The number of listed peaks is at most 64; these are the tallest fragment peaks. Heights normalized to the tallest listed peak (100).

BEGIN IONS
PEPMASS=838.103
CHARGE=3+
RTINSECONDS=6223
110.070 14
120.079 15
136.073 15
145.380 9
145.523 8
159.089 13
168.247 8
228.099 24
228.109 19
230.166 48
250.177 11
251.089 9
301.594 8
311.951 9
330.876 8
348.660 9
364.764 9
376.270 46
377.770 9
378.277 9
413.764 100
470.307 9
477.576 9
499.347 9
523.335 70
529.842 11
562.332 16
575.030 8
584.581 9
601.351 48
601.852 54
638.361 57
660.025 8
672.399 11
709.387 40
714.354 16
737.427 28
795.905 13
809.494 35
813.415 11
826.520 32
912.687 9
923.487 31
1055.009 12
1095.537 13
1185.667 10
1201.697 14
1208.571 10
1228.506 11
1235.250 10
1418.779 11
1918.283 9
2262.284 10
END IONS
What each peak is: y1 376.270; y2 523.335; y3 638.361; y4 737.427; y6 923.487; y8 1095.537; b8^2+ 709.387; immonium F 120.079; cleaved tag 230.166
Candidates: {"(tmt)-VMK(tmt)ELDENGDGEVDFK(tmt)": "probable, 90%"}
PTMs: a TMT 6/10/11-plex tag on the N-terminus, a TMT 6/10/11-plex tag on K3 and a TMT 6/10/11-plex tag on K16 | Organism: Mus musculus | Residues whose order the peaks leave open: V1-N8, G9-D10, G11-E12

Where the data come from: Species: Mus musculus. Sample conditions: run type: fraction series; material: striatum; mixed conditions: vehicle + L-dopa and sitagliptin + L-dopa; fraction: fraction 03. Protease for the digest: trypsin. Acquired on Orbitrap Exploris 240 with HCD.